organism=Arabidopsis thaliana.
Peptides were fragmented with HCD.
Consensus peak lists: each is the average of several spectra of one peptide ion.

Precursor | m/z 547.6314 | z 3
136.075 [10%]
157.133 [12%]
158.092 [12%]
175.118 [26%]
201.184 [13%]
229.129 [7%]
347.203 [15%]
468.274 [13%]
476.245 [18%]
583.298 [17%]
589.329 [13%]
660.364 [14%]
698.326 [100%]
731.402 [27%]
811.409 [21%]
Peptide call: [iTRAQ8plex]-YDDLVAAIETAR
P(correct): 99%
Molecular formula: C65[13C]7H117N18[15N]O24; Residues whose order the peaks leave open: T10-A11
Fragment annotation:
136.075 [10%] <imm(Y)>
157.133 [12%] <?>
158.092 [12%] <y1-NH3>
175.118 [26%] <y1>
201.184 [13%] <?>
229.129 [7%] <y2-NH3>
347.203 [15%] <y3>
468.274 [13%] <b1>
476.245 [18%] <y4>
583.298 [17%] <b2>
589.329 [13%] <y5>
660.364 [14%] <y6>
698.326 [100%] <b3>
731.402 [27%] <y7>
811.409 [21%] <b4>